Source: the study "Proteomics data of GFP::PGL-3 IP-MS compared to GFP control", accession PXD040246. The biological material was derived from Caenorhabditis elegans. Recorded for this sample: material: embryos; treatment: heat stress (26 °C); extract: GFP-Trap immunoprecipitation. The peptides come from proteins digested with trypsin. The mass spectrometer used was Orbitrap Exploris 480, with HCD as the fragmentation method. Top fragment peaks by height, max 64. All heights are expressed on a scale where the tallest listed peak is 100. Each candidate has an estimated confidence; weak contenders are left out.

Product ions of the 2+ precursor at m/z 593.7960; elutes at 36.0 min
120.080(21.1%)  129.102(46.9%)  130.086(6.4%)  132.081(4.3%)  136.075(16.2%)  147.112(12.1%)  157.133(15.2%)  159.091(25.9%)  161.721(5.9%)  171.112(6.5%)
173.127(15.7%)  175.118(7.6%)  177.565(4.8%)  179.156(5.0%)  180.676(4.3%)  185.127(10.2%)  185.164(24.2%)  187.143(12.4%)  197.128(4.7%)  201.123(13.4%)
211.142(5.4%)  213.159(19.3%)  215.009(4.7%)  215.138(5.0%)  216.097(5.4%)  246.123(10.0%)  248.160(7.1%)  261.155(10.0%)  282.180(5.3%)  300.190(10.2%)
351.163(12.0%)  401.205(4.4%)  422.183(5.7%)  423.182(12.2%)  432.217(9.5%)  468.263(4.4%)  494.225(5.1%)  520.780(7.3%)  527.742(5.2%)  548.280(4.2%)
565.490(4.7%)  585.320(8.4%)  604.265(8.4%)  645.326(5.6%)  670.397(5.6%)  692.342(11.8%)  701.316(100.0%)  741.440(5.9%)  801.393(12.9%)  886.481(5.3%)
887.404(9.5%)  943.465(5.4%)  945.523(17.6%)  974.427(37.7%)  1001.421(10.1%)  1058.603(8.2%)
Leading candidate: VLSWPGDAEGR
Confidence in the match: firm, 99%
Calculated monoisotopic mass: 1185.5778 Da; Error: -0.3 ppm; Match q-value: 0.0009; Organism: Caenorhabditis elegans
Ions assigned:
159.091  W immonium
173.127  internal LS-CO
175.118  y(1)
185.164  a(2)
201.123  internal LS
213.159  b(2)
282.180  b(3)-H2O
300.190  b(3)
351.163  y(7)²⁺
432.217  y(4)
468.263  b(4)-H2O
604.265  y(6)
701.316  y(7)
887.404  y(8)
974.427  y(9)